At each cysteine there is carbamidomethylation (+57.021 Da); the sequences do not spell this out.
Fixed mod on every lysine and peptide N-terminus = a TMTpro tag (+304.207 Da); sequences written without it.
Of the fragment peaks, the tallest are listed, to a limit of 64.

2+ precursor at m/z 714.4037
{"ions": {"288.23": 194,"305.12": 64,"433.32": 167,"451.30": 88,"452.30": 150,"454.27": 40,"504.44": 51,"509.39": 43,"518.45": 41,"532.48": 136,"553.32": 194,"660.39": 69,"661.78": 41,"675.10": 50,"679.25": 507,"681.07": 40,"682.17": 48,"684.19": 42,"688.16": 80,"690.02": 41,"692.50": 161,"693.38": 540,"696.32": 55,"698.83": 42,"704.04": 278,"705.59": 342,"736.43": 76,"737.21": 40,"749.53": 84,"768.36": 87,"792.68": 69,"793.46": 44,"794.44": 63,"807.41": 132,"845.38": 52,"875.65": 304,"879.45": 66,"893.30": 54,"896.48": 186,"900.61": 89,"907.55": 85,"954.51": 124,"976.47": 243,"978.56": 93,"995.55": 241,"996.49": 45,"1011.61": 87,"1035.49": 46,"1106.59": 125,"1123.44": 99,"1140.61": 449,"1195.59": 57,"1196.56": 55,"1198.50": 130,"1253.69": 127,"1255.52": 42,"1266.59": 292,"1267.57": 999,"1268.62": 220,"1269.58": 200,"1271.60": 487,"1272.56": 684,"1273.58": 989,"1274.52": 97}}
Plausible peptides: {"QVFGAFGEIR": "99%"}
Formula: C60[13C]7H103N15[15N]2O17; Precursor error: +2.5 ppm; Protein match: A-kinase anchoring protein 17A (Akap17a, A0AAA9WW07); Position in protein: 232-241; Organism: Mus musculus; Observed mass: 1426.793 Da
Ion assignments:
y2	288.23
b1	433.32
a2	504.44
b2	532.48
b3	679.25
y6	692.50
precursor-H2O^2	705.59
b4	736.43
y7	749.53
b5	807.41
y8-NH3	879.45
y8	896.48
b6	954.51
y9-NH3	978.56
y9	995.55
y9 M+1	996.49
b7	1011.61
b8	1140.61
b9	1253.69

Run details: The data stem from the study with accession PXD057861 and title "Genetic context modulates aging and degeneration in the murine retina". The biological source of the sample is Mus musculus. Sample details: material: retina; mixed conditions: nine mouse strains at 4, 12 and 18 months, both sexes, plus pooled carrier channel. Digestion was done with trypsin. Acquired on Orbitrap Eclipse with CID. Fragment masses are of low resolution, good to about 0.5 m/z.